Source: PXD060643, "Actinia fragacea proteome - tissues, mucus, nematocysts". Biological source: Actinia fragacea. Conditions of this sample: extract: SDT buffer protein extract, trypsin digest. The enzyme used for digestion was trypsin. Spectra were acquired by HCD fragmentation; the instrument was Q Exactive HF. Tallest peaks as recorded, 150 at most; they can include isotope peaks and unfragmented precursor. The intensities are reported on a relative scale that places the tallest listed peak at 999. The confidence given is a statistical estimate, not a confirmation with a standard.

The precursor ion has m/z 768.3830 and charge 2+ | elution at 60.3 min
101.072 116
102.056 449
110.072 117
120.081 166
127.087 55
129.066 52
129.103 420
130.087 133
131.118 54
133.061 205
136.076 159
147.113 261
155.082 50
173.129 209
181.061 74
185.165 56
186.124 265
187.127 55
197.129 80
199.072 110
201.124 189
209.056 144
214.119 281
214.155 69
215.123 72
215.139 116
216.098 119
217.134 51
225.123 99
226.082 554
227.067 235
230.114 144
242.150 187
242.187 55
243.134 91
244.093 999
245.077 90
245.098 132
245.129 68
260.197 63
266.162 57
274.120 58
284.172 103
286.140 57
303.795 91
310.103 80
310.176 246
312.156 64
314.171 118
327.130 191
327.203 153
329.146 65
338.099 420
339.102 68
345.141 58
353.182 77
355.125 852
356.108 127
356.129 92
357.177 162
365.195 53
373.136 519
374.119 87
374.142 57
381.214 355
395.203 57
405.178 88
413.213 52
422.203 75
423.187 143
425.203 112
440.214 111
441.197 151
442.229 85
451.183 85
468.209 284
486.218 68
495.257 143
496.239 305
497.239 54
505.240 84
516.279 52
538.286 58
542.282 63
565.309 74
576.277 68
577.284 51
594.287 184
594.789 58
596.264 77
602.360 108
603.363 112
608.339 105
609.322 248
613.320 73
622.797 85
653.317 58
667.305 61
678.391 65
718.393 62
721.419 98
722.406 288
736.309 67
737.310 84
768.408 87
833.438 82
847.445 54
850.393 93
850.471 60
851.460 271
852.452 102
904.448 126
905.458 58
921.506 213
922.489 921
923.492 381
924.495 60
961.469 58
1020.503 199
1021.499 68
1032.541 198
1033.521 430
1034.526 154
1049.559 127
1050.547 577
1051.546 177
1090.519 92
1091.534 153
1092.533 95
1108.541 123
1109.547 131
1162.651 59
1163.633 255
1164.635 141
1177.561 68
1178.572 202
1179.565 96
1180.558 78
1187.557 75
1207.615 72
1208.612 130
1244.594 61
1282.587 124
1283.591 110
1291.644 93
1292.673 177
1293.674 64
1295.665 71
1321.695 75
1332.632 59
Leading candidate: ENELQAELLN(+0.98)AYK [98%]
PTMs: deamidation on N10; Formula: C67H106N16O25; Calculated mass: 1534.7515 Da; Precursor error: -0.0 ppm; Cleavages seen: 11 of 12; Order not fixed by the main ion series: E1-N2
Annotation: 101.072 Q immonium; 102.056 a1; 129.103 y1-18; 130.087 y1-17; 136.076 Y immonium; 147.113 y1; 214.155 int. LQ-28; 215.139 int. EL-28; 216.098 a2; 225.123 int. EL-18; 226.082 b2-18; 227.067 b2-17; 242.150 int. LQ; 243.134 int. EL; 244.093 b2; 245.098 b2 13C; 310.176 y2; 314.171 int. AEL; 329.146 int. QAE; 345.141 a3; 355.125 b3-18; 356.108 b3-17; 356.129 b3-18 13C; 357.177 int. NEL; 373.136 b3; 374.142 b3 13C; 381.214 y3; 442.229 int. ELQA; 468.209 b4-18; 486.218 b4; 496.239 y4; 497.239 y4 13C; 596.264 b5-18; 609.322 y5; 667.305 b6-18; 722.406 y6; 833.438 y7-18; 851.460 y7; 922.489 y8; 923.492 y8 13C; 924.495 y8 13C2; 1032.541 y9-18; 1033.521 y9-17; 1034.526 y9-17 13C; 1050.547 y9; 1051.546 y9 13C; 1163.633 y10; 1164.635 y10 13C; 1292.673 y11; 1293.674 y11 13C